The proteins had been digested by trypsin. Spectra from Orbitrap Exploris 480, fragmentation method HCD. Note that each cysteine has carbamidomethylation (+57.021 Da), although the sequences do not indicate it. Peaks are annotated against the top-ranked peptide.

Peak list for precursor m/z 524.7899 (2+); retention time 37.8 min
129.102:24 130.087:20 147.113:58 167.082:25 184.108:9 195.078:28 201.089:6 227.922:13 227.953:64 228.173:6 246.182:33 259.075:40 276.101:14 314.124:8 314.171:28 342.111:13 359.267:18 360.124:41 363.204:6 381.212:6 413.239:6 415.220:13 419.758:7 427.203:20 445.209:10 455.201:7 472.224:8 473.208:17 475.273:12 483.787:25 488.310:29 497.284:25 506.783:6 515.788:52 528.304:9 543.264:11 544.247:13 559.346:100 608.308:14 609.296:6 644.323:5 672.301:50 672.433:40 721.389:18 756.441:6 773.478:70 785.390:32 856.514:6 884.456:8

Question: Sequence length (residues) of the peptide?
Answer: Length: 9 residues.

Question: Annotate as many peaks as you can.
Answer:
- 559.346: y5+
- 773.478: y7+
- 147.113: y1+
- 515.788: prec-H2O++
- 672.301: b6-H2O+
- 360.124: b3-NH3+
- 259.075: b2-NH3+
- 672.433: y6+
- 246.182: y2+
- 785.390: b7-H2O+
- 488.310: y4+
- 314.171: internal LAE
- 129.102: y1-H2O+
- 130.087: y1-NH3+
- 359.267: y3+
- 473.208: b4-NH3+
- 276.101: b2+
- 415.220: internal TLAE
- 544.247: b5-NH3+
- 543.264: b5-H2O+
- 884.456: b8-H2O+
- 472.224: b4-H2O+
- 228.173: y2-H2O+
- 413.239: internal AELV
- 856.514: y8-CH4SO+
- 201.089: internal AE

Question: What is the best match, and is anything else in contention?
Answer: QM[Oxidation]TLAELVK
Match probability: 99%

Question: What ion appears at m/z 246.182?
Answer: m/z 246.182 represents y2+, namely the last 2 residues (VK), charge 1+.

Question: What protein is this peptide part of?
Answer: Albumin (Alb, A0AAX6NVW4, Heterocephalus glaber), residues 564 to 572 (shared; other genes: 1).